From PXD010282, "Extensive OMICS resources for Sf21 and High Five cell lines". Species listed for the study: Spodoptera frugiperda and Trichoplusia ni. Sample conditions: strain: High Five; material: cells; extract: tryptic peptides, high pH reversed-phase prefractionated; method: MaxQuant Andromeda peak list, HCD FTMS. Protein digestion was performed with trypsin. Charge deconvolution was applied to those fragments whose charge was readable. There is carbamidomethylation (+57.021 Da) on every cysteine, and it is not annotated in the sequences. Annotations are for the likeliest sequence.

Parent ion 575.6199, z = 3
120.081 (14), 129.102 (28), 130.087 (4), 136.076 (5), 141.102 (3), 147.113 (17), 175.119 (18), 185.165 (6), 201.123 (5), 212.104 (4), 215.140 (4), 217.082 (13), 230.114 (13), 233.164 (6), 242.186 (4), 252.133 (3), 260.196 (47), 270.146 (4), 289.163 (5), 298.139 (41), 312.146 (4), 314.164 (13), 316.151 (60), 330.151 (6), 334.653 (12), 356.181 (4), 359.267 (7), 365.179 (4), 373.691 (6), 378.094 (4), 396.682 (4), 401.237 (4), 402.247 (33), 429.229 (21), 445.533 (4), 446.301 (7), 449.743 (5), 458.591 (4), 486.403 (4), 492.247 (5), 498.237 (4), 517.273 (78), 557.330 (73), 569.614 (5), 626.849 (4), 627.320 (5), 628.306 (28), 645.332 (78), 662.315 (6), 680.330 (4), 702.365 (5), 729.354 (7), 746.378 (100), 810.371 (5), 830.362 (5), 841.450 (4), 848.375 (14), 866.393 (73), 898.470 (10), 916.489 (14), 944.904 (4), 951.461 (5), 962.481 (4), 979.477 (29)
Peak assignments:
immonium F: 120.081
y1: 175.119
int. TQ-18: 212.104
int. LT: 215.140
int. SE: 217.082
int. TQ: 230.114
y2: 289.163
y5-18(2+): 314.164
y6-17(2+): 365.179
y6(2+): 373.691
y3: 402.247
y8-18(2+): 449.743
b4: 492.247
y4: 517.273
precursor-18(3+): 569.614
y5-18: 627.320
y5-17: 628.306
y5: 645.332
b12(2+): 662.315
b6: 680.330
y6-17: 729.354
y6: 746.378
y7-18: 841.450
b8-18: 848.375
b8: 866.393
y8-18: 898.470
y8: 916.489
b9: 979.477
Peptide candidates:
1. KSEFSTEGLTQDLNR (99%)
PTMs: none
Molecular formula: C72H117N21O28
Monoisotopic mass: 1723.8377 Da
Precursor error: +0.1 ppm
Intensity explained: 58%
Source protein: DNA mismatch repair protein Msh2 (LOC113498334, A0A7E5W1F4)
Location: 229-243
Protein's organism: Trichoplusia ni